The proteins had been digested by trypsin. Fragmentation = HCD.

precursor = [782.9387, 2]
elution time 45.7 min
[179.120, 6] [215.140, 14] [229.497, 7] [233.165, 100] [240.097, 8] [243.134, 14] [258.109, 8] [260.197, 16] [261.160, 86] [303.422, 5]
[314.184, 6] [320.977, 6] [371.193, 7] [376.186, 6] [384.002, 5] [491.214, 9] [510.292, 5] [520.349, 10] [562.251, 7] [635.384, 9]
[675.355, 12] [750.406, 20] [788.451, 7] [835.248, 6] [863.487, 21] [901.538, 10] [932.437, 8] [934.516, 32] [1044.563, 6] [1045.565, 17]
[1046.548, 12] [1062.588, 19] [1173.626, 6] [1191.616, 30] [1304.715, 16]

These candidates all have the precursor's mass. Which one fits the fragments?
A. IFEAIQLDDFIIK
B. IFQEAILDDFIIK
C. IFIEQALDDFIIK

IFIEQALDDFIIK, candidate C.

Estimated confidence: 0.99
Peak identities:
- y2, 260.197
- y4, 520.349
- y5, 635.384
- y6, 750.406
- y7, 863.487
- y8, 934.516
- y9, 1062.588
- y10, 1191.616
- y11, 1304.715
- b2, 261.160
- y9-H2O, 1044.563
- y9-NH3, 1045.565
- y10-H2O, 1173.626
- a2, 233.165
- internal-IE-CO, 215.140
- internal-EQ-H2O, 240.097
- internal-IE, 243.134
- internal-EQ, 258.109
- internal-IEQ, 371.193
- internal-DFI, 376.186
- internal-LDDF, 491.214